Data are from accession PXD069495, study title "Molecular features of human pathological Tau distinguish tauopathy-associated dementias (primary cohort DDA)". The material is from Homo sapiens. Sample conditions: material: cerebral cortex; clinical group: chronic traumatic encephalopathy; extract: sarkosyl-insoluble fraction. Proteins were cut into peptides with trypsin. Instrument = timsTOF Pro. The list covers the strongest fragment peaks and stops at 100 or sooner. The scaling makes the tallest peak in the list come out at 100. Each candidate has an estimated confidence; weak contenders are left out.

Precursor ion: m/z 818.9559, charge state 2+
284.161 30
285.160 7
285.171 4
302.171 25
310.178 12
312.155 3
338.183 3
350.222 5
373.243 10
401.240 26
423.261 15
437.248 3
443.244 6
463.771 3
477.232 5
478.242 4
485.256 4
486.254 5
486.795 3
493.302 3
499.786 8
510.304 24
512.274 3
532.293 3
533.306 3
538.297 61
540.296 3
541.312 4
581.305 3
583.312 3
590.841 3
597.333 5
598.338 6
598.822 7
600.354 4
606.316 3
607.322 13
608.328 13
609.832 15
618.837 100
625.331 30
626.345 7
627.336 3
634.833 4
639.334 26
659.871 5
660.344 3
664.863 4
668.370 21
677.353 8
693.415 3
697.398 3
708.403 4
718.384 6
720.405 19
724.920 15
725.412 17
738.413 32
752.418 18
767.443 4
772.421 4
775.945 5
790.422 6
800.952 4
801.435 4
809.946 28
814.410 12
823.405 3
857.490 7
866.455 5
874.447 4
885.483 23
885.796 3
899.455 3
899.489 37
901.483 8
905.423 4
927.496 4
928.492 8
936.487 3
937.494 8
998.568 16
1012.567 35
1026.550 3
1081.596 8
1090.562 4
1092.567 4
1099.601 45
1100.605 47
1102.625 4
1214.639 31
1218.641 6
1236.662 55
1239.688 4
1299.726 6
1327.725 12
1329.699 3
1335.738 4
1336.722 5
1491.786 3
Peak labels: 310.18 is y_2; 423.26 is y_3; 639.33 is y_5; 752.42 is y_6; 899.49 is y_7; 1012.57 is y_8; 1236.66 is y_10; 618.84 is y_10^2+; 1335.74 is y_11; 668.37 is y_11^2+; 302.17 is b_3; 401.24 is b_4; 538.30 is b_5; 625.33 is b_6; 738.41 is b_7; 885.48 is b_8; 443.24 is b_8^2+; 998.57 is b_9; 499.79 is b_9^2+; 1099.60 is b_10; 1214.64 is b_11; 1327.73 is b_12; 1218.64 is y_10-18; 609.83 is y_10-18^2+; 284.16 is b_3-18; 607.32 is b_6-18; 720.41 is b_7-18; 1081.60 is b_10-18; 541.31 is b_10-18^2+; 598.82 is b_11-18^2+; 373.24 is a_4; 510.30 is a_5; 597.33 is a_6; 857.49 is a_8; 1299.73 is a_12; 809.95 is precursor-18^2+; 338.18 is internal HSL; 437.25 is internal LVHS; 477.23 is internal FLTD; 1100.61 is b_10 iso1
Rank 1: STLVHSLFLTDLYK, probability 99%
Calculated mass: 1635.8872 Da | Species: Homo sapiens | Measured neutral mass: 1635.897 Da | Residues the ladder does not order: S1-L3, Y13-K14